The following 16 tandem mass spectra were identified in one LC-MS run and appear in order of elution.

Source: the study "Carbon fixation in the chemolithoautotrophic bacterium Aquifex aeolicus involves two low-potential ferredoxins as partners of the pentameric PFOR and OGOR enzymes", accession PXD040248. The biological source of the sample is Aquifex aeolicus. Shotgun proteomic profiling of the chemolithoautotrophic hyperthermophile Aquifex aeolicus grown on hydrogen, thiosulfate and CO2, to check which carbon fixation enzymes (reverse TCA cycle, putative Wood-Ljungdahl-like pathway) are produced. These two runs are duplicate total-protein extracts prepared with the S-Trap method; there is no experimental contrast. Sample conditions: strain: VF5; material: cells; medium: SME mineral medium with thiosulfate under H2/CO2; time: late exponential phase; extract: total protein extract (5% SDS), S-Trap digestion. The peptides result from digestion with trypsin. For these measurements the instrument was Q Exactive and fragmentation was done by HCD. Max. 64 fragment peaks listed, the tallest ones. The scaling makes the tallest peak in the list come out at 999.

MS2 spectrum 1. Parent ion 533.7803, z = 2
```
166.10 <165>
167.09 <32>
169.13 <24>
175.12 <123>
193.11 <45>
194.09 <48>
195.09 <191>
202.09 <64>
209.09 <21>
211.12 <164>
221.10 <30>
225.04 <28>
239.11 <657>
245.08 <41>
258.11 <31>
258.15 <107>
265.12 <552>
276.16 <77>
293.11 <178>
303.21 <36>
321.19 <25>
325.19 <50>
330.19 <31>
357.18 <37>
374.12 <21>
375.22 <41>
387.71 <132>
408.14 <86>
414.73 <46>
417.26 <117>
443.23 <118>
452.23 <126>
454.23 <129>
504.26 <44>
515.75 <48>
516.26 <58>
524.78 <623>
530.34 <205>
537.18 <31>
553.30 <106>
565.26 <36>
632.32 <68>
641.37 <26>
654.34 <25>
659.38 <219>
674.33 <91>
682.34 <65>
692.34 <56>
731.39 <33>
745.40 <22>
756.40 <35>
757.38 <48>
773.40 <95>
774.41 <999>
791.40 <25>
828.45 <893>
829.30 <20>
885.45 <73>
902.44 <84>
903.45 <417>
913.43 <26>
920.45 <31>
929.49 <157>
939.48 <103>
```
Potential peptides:
  HTPVQEVEK 99%
PTMs: none
Formula: C46H75N13O16
Share of listed intensity explained: 45%
Protein: Lipoate-protein ligase A (lplA, O67557)
Order not shown by the fragments: none
Explained peaks:
211.12,a2
221.10,b2-H2O
239.11,b2
258.15,y2-H2O
276.16,y2
325.19,int PVQ
357.18,int VQE
375.22,y3
414.73,y7 2+
454.23,int PVQE
504.26,y4
524.78,precursor-H2O 2+
553.30,int PVQEV
632.32,y5
674.33,b6-H2O
682.34,int PVQEVE
692.34,b6
731.39,y6
773.40,b7-H2O
791.40,b7
828.45,y7
902.44,b8-H2O
920.45,b8
929.49,y8

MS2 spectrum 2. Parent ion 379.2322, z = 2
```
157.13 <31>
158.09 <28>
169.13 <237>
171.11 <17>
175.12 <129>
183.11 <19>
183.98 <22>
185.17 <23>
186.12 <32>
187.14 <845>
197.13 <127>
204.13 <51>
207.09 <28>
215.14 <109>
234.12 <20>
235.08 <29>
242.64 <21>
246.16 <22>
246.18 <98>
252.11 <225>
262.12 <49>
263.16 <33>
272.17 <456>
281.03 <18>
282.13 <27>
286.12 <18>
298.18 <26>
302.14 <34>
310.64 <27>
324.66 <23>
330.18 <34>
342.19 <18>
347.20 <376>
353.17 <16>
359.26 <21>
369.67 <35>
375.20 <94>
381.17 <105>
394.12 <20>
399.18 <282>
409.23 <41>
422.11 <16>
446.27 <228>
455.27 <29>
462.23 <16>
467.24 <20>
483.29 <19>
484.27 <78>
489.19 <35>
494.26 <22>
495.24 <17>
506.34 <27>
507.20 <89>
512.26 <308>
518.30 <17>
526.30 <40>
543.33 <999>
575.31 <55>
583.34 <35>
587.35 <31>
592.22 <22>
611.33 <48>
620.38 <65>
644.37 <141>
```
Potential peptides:
  TLPVTAR 98%
PTMs: none
Formula: C33H60N10O10
Share of listed intensity explained: 55%
Protein: Glycosidase (aq_1142, O67215)
Order not shown by the fragments: T1-L2
Explained peaks:
158.09,y1-NH3
175.12,y1
187.14,a2
197.13,b2-H2O
215.14,b2
246.16,y2
263.16,y5-H2O 2+
272.17,y5 2+
298.18,int PVT
330.18,y3-NH3
347.20,y3
446.27,y4
526.30,y5-NH3
543.33,y5

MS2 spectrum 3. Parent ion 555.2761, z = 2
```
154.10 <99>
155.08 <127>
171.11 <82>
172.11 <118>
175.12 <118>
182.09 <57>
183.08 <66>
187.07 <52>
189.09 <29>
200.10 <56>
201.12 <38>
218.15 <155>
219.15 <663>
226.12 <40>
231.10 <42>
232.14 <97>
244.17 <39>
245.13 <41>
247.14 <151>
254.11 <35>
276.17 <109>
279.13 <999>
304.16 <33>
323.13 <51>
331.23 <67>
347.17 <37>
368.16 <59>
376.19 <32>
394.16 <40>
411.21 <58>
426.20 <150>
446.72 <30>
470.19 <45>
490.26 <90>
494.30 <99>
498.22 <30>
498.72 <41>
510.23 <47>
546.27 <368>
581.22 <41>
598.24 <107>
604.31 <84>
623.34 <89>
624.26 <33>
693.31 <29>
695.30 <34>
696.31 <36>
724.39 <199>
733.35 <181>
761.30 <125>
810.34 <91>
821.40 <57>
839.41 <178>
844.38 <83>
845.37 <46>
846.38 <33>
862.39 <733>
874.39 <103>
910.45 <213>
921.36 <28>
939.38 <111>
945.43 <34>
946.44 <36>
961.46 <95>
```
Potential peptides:
  QAADTEYLAK 99%
PTMs: none
Formula: C48H76N12O18
Share of listed intensity explained: 33%
Protein: Glycerol kinase (glpK, O66746)
Order not shown by the fragments: Q1-A2, A9-K10
Explained peaks:
172.11,a2
182.09,b2-H2O
183.08,b2-NH3
200.10,b2
201.12,y2-NH3
218.15,y2
254.11,b3-NH3
331.23,y3
368.16,b4-H2O
394.16,int TEY
411.21,y7-H2O 2+
446.72,y8-H2O 2+
470.19,b5-NH3
494.30,y4
546.27,precursor-H2O 2+
598.24,b6-H2O
623.34,y5
724.39,y6
761.30,b7-H2O
821.40,y7-H2O
839.41,y7
874.39,b8-H2O
910.45,y8
945.43,b9-H2O
946.44,b9-H2O isotope
Likely interfering peptide: FVEENSVER/2 at m/z 554.77, with y1 175.12, b2 247.14, y2 304.16, b3 376.19, y4 490.26, y5 604.31, y6 733.35, y7 862.39, y8 961.46

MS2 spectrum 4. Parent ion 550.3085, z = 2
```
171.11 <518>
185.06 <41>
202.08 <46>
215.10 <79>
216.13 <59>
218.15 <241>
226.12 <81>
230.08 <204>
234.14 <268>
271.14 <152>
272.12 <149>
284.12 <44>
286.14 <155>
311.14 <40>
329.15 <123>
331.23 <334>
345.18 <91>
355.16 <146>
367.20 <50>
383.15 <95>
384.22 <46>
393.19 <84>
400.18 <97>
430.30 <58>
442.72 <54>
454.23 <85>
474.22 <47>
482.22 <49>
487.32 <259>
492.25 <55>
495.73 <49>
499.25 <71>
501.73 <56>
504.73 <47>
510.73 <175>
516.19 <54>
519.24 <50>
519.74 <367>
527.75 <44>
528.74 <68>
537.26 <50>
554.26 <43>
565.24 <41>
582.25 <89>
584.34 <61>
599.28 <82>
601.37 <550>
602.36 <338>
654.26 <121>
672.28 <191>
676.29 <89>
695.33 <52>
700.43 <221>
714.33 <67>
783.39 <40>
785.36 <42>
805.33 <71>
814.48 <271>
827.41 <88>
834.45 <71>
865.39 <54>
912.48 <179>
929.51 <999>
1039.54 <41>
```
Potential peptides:
  AVDNVNGVIAK 99%
PTMs: none
Formula: C47H82N14O16
Share of listed intensity explained: 56%
Protein: Enolase (eno, O66778)
Order not shown by the fragments: A1-V2, A10-K11
Explained peaks:
171.11,b2
202.08,int DN-CO
215.10,int VD
218.15,y2
230.08,int DN
271.14,int VNG
286.14,b3
329.15,int VDN
331.23,y3
383.15,b4-NH3
384.22,int NGVI
400.18,b4
430.30,y4
482.22,b5-NH3
487.32,y5
499.25,b5
584.34,y6-NH3
601.37,y6
700.43,y7
814.48,y8
912.48,y9-NH3
929.51,y9

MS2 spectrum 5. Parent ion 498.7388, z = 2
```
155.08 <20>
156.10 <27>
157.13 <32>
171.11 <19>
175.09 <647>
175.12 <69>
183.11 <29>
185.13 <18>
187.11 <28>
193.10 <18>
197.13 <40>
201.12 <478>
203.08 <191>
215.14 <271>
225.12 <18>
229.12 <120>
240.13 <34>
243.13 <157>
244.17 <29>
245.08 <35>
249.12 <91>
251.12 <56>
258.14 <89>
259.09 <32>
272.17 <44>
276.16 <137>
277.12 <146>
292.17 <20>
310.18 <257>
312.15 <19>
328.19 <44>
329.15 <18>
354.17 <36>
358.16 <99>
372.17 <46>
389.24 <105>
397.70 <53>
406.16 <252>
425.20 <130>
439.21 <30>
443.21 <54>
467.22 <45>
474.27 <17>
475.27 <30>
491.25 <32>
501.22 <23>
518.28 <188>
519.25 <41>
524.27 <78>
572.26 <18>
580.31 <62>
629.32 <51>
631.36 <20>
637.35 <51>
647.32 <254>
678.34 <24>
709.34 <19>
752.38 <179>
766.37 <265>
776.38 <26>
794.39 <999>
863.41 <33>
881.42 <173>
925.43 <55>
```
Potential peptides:
  AMFEEIEK 99%
PTMs: none
Formula: C44H69N9O15S
Share of listed intensity explained: 51%
Protein: DNA-directed RNA polymerase subunit beta' (rpoC, O67763)
Order not shown by the fragments: E7-K8
Explained peaks:
175.09,a2
203.08,b2
249.12,int FE-CO
258.14,y2-H2O
259.09,int EE
276.16,y2
277.12,int FE
354.17,int EEI-H2O
372.17,int EEI
389.24,y3
397.70,y6 2+
406.16,int FEE
501.22,int EEIE
518.28,y4
519.25,int FEEI
629.32,y5-H2O
647.32,y5
776.38,y6-H2O
794.39,y6
925.43,y7
Likely interfering peptide: IEDIVDYK/2 at m/z 497.76, with b2 243.13, y2 310.18, b3 358.16, y3 425.20, y4 524.27, y5 637.35, y6 752.38, y7 881.42

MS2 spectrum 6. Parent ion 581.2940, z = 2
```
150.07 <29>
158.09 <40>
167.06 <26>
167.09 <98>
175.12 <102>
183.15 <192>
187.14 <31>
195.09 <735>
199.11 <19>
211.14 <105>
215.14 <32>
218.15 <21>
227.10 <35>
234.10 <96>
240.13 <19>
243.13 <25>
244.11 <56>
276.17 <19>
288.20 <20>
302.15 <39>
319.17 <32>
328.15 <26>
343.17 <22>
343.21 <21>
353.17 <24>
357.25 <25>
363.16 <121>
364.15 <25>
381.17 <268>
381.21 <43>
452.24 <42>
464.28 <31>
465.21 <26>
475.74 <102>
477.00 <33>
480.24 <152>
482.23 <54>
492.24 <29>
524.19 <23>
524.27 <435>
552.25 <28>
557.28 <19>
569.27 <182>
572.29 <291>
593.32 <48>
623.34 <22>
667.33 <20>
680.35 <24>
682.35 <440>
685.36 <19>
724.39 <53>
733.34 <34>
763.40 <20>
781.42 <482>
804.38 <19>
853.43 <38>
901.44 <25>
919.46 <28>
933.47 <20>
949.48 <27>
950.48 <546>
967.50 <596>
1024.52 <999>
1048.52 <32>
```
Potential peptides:
  HGWVLSYGSR 99%
PTMs: none
Formula: C53H76N16O14
Share of listed intensity explained: 75%
Protein: 5-methyltetrahydropteroyltriglutamate--homocysteine methyltransferase (metE, O67606)
Order not shown by the fragments: G8-S9
Explained peaks:
158.09,y1-NH3
167.09,a2
175.12,y1
195.09,b2
244.11,int GW
302.15,y3-NH3
319.17,y3
353.17,a3
363.16,b3-H2O
381.17,b3
452.24,a4
465.21,y4-NH3
475.74,y8-NH3 2+
480.24,b4
482.23,y4
569.27,y5
572.29,precursor-H2O 2+
593.32,b5
680.35,b6
682.35,y6
781.42,y7
950.48,y8-NH3
967.50,y8
1024.52,y9
Likely interfering peptide: LPPETLEYAK/2 at m/z 580.81, with b2 211.14, y2 218.15, y3 381.21, y5 623.34, y6 724.39, y7 853.43

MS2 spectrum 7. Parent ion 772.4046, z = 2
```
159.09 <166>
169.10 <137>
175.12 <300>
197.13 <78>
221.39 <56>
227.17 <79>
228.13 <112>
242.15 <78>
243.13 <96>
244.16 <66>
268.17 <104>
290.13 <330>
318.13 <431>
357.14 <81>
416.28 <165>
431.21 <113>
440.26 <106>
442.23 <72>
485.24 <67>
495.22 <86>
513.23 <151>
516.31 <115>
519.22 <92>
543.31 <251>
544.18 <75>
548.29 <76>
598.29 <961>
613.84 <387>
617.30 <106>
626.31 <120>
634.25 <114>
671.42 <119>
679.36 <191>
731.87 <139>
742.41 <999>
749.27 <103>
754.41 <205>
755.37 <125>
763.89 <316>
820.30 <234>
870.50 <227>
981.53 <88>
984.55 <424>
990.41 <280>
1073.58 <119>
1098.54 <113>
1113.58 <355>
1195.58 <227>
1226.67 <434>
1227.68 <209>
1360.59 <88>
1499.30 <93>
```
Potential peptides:
  WMLENKPEEVIR 90%
PTMs: none
Formula: C69H110N18O20S
Share of listed intensity explained: 48%
Protein: Large ribosomal subunit protein uL13 (rplM, O67722)
Order not shown by the fragments: P7-E8, E9-I11
Explained peaks:
159.09,W immonium
175.12,y1
243.13,int LE
290.13,a2
318.13,b2
431.21,b3
516.31,y4
548.29,y9-H2O 2+
613.84,y10 2+
679.36,y11 2+
742.41,y6
763.89,precursor-NH3 2+
870.50,y7
984.55,y8
1113.58,y9
1226.67,y10

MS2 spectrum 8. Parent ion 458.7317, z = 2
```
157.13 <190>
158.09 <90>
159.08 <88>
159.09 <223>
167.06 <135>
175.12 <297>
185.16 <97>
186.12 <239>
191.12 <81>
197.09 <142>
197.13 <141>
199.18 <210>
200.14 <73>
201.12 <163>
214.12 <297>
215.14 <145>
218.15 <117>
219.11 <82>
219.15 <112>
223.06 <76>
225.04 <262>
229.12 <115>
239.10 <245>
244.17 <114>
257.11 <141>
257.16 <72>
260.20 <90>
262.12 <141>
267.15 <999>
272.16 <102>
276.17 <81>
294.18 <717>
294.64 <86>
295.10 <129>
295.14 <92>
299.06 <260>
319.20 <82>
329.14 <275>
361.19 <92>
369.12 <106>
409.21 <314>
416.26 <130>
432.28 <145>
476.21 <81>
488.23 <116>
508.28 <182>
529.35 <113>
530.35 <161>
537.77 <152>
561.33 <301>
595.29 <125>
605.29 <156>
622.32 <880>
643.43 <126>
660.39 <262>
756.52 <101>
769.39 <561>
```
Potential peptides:
  FFNVDFK 99%
PTMs: none
Formula: C46H61N9O11
Share of listed intensity explained: 39%
Protein: tRNA (adenine(58)-N(1))-methyltransferase TrmI (aq_311, O66653)
Order not shown by the fragments: F6-K7
Explained peaks:
267.15,a2
276.17,y2-H2O
294.18,y2
295.14,b2
329.14,int NVD
409.21,y3
476.21,int FNVD
508.28,y4
605.29,y5-NH3
622.32,y5
769.39,y6

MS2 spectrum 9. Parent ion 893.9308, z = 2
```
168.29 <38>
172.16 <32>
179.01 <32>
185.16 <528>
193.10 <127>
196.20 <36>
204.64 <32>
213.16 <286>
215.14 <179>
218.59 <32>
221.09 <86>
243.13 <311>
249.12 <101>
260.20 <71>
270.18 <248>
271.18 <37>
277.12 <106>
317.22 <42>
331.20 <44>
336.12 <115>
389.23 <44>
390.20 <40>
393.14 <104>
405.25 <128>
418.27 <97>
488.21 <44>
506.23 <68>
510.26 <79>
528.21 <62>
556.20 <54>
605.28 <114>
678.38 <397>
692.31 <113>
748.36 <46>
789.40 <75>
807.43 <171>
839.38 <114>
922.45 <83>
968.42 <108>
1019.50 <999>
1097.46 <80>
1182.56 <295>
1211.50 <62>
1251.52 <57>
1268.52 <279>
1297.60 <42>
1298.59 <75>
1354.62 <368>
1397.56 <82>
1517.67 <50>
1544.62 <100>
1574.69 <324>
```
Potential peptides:
  VIGYGDYPDEPYTGIK 99%
PTMs: none
Formula: C83H119N17O27
Share of listed intensity explained: 64%
Protein: Hydrogenase large subunit (mbhL1, O66895)
Order not shown by the fragments: V1-I2, P11-Y12, I15-K16
Explained peaks:
185.16,a2
193.10,int GY-CO
213.16,b2
221.09,int GY
260.20,y2
270.18,b3
317.22,y3
336.12,int YGD
393.14,int GYGD
418.27,y4
510.26,y9 2+
605.28,b6
678.38,y6
807.43,y7
922.45,y8
1019.50,y9
1182.56,y10
1297.60,y11
1354.62,y12
1517.67,y13
1574.69,y14
Likely interfering peptide: IEFEGNEEFSDDDLK/2 at m/z 893.89, with b2 243.13, b3 390.20, y6 692.31, y7 839.38, y8 968.42, y9 1097.46, y10 1211.50, y11 1268.52, y12 1397.56

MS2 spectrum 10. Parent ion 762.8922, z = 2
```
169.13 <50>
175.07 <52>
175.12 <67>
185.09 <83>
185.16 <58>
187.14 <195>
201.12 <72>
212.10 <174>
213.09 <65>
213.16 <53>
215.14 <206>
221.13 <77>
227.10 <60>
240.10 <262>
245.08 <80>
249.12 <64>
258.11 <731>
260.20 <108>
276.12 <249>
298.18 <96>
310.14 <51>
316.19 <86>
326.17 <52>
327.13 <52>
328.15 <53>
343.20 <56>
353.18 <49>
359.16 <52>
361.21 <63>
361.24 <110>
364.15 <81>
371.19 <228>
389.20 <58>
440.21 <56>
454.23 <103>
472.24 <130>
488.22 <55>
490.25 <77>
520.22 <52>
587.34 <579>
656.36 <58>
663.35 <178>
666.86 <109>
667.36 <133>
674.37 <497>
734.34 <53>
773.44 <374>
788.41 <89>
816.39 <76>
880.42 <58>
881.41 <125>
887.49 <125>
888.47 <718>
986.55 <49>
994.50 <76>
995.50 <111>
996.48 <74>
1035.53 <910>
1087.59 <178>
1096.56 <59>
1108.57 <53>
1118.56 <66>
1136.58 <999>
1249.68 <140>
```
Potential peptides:
  SSTLTFDVSPETLK 99%
PTMs: none
Formula: C67H109N15O25
Share of listed intensity explained: 74%
Protein: Riboflavin synthase (ribE, O67604)
Order not shown by the fragments: P10-E11, L13-K14
Explained peaks:
175.07,b2
185.09,int SP
187.14,int TL-CO
215.14,int TL
221.13,int TF-CO
227.10,int PE
249.12,int TF
258.11,b3-H2O
260.20,y2
276.12,b3
298.18,int TLT-H2O
310.14,int PET-H2O
316.19,int TLT
328.15,int PET
361.21,a4
361.24,y3
364.15,int TFD
371.19,b4-H2O
389.20,b4
472.24,b5-H2O
490.25,b5
587.34,y5
656.36,y6-H2O
666.86,y12-H2O 2+
667.36,y12-H2O 2+ isotope
674.37,y6
734.34,b7-H2O
773.44,y7
888.47,y8
1035.53,y9
1118.56,y10-H2O
1136.58,y10
1249.68,y11

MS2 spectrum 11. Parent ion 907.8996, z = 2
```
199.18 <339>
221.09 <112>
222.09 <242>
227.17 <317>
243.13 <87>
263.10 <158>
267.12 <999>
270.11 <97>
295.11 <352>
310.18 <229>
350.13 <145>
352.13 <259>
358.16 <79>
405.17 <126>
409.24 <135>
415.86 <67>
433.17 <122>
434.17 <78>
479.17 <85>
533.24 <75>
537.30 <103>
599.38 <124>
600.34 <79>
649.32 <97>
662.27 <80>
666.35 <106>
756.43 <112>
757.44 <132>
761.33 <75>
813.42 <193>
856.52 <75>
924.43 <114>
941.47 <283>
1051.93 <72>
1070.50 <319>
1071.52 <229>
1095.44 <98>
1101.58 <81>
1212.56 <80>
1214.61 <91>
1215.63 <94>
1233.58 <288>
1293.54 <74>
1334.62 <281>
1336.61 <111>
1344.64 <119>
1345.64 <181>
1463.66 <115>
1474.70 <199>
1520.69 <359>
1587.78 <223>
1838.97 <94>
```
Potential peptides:
  MYGETYEQFEQVYK 99%
PTMs: none
Formula: C83H115N17O27S
Share of listed intensity explained: 53%
Protein: Uncharacterized protein (aq_397, O66716)
Order not shown by the fragments: M1-Y2, Y13-K14
Explained peaks:
221.09,int YG
267.12,a2
295.11,b2
310.18,y2
350.13,int YGE
352.13,b3
405.17,int EQF
409.24,y3
537.30,y4
649.32,y5-NH3
666.35,y5
813.42,y6
924.43,y7-NH3
941.47,y7
1070.50,y8
1233.58,y9
1334.62,y10
1463.66,y11
1520.69,y12

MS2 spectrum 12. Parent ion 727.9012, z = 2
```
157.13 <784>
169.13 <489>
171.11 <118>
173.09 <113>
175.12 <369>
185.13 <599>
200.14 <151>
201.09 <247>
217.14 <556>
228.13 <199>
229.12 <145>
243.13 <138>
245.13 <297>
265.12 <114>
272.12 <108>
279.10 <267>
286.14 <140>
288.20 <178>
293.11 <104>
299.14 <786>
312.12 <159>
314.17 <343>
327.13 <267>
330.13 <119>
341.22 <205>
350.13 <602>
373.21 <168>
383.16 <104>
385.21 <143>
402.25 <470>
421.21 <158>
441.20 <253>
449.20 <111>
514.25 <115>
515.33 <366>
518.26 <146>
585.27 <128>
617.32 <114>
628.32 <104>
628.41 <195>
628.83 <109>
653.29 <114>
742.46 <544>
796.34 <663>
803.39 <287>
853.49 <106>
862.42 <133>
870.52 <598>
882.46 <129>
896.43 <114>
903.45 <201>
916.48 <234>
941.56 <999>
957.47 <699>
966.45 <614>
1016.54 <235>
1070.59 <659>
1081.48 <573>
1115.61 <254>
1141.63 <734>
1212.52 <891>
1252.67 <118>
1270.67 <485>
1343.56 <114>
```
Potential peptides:
  AIEAEAQNLINLR 99%
PTMs: none
Formula: C62H107N19O21
Share of listed intensity explained: 42%
Protein: Chaperone protein ClpB (clpB, O67588)
Order not shown by the fragments: A1-I2
Explained peaks:
157.13,a2
175.12,y1
185.13,b2
272.12,int AEA
288.20,y2
312.12,int EAE-H2O
314.17,b3
330.13,int EAE
341.22,int NLI
385.21,b4
402.25,y3
514.25,b5
515.33,y4
628.41,y5
742.46,y6
853.49,y7-NH3
870.52,y7
941.56,y8
1070.59,y9
1141.63,y10
1252.67,y11-H2O
1270.67,y11

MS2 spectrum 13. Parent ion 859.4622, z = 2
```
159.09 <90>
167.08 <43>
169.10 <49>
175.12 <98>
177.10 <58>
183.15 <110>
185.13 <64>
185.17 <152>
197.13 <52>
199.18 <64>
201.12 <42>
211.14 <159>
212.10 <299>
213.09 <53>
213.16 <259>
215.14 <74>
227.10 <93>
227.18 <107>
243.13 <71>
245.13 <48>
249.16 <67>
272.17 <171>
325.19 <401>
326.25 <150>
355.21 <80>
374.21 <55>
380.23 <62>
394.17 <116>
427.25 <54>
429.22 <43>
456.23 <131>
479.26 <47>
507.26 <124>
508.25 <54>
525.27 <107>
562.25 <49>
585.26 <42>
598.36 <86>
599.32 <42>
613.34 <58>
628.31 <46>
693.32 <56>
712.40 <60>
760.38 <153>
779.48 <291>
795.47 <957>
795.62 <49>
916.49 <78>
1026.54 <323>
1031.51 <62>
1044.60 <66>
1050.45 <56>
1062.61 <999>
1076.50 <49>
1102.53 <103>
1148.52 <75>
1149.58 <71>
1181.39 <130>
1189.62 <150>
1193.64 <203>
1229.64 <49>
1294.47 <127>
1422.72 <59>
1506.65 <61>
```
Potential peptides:
  EAPNLMPWPITIAHK 90%
PTMs: none
Formula: C80H124N20O20S
Share of listed intensity explained: 33%
Protein: S-adenosylmethionine synthase (metK, O67222)
Order not shown by the fragments: E1-L5, P7-W8, P9-I10, T11-I12, A13-K15
Explained peaks:
159.09,W immonium
325.19,int PNL
355.21,y3
394.17,b4-H2O
456.23,int PNLM
507.26,b5-H2O
525.27,b5
779.48,y7
1044.60,y9-H2O
1062.61,y9
1149.58,b10
1193.64,y10

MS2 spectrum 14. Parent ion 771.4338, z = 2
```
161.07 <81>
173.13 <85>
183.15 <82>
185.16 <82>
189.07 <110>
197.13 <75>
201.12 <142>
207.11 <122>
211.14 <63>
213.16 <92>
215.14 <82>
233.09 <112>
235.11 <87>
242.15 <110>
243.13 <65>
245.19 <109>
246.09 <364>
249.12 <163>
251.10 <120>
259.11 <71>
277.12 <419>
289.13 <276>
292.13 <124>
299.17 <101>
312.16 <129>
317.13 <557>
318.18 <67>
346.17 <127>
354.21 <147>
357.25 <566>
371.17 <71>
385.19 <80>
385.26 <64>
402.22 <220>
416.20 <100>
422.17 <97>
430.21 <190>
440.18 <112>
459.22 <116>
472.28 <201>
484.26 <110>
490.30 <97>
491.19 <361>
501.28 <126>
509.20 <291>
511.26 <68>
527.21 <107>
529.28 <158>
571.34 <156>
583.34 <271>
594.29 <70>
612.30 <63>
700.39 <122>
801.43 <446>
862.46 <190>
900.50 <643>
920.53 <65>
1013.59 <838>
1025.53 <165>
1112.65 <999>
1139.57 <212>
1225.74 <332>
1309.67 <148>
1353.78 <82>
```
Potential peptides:
  GMGAIVIVTEVDPIK 99%
PTMs: none
Formula: C69H120N16O21S
Share of listed intensity explained: 60%
Protein: Adenosylhomocysteinase (ahcY, O67240)
Order not shown by the fragments: G1-M2, P13-K15
Explained peaks:
161.07,a2
173.13,int VT-CO
183.15,int PI-CO
185.16,int IV-CO
189.07,b2
201.12,int VT
211.14,int PI
213.16,int IV
242.15,int GAI
246.09,b3
289.13,a4
312.16,int VDP
317.13,b4
357.25,y3
402.22,a5
430.21,b5
472.28,y4
501.28,a6
529.28,b6
571.34,y5
700.39,y6
801.43,y7
900.50,y8
1013.59,y9
1112.65,y10
1225.74,y11
1353.78,y13

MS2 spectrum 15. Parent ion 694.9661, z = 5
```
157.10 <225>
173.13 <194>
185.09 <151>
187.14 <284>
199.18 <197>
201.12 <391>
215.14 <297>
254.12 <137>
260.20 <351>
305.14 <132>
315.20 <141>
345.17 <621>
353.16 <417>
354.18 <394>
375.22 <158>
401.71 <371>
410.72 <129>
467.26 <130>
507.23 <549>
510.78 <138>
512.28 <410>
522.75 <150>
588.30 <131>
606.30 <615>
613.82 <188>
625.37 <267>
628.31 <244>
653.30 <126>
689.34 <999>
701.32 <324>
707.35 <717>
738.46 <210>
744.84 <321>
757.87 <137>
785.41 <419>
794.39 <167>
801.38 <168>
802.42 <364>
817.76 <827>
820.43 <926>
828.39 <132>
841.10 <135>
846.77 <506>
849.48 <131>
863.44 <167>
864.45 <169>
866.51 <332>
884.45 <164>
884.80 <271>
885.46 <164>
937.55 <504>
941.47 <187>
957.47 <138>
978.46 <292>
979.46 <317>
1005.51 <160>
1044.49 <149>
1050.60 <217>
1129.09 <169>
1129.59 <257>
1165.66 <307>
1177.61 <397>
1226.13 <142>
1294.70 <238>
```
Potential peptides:
  HSQPGVTLISPPPHHDIYSIEDLAQLIHDLK 99%
PTMs: none
Formula: C157H244N42O47
Share of listed intensity explained: 72%
Protein: Glutamate synthase [NADPH] large chain (gltB, O67512)
Order not shown by the fragments: H1-Q3, P4-G5, P13-I20, D22-L23, Q25-L26, L30-K31
Explained peaks:
157.10,int GV
173.13,int VT-CO
185.09,int SP
187.14,int TL-CO
201.12,int VT
215.14,int TL
254.12,b5 2+
260.20,y2
345.17,b7-H2O 2+
353.16,b3
354.18,b7 2+
375.22,y3
401.71,b8-H2O 2+
410.72,b8 2+
467.26,b9 2+
507.23,b5
510.78,b10 2+
512.28,y4
588.30,b6-H2O
606.30,b6
625.37,y5
689.34,b7-H2O
707.35,b7
785.41,y20 3+
802.42,b8-H2O
817.76,y21 3+
820.43,b8
846.77,y22 3+
849.48,y7-NH3
866.51,y7
937.55,y8
1129.09,y19 2+
1129.59,y19 2+ isotope
1165.66,y10
1177.61,y20 2+
1226.13,y21 2+
1294.70,y11

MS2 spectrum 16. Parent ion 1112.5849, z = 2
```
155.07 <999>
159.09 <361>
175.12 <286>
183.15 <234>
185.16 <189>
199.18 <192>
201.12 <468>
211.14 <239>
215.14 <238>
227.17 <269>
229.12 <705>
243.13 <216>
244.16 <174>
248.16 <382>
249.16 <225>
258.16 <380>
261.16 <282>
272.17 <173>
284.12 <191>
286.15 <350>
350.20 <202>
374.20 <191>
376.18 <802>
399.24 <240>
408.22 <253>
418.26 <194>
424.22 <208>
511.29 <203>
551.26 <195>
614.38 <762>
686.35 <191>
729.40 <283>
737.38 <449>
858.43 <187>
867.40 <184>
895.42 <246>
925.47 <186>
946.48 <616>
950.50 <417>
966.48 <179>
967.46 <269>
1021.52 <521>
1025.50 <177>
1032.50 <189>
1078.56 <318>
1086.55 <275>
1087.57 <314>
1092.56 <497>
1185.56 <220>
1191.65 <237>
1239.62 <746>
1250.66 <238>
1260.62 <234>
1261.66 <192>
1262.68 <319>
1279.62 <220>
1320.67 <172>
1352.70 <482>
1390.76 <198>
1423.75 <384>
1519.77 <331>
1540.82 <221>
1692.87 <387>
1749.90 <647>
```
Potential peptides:
  DIFVGPTAALFAYEDPVAVTK 99%
PTMs: none
Formula: C105H158N22O31
Share of listed intensity explained: 35%
Protein: Large ribosomal subunit protein uL10 (rplJ, O67760)
Order not shown by the fragments: D1-I2, P6-A8, Y13-E14, P16-V17, A18-V19, T20-K21
Explained peaks:
201.12,a2
229.12,b2
248.16,y2
376.18,b3
418.26,y4
614.38,y6
729.40,y7
1021.52,y9
1092.56,y10
1239.62,y11
1352.70,y12
1423.75,y13
1692.87,y16
1749.90,y17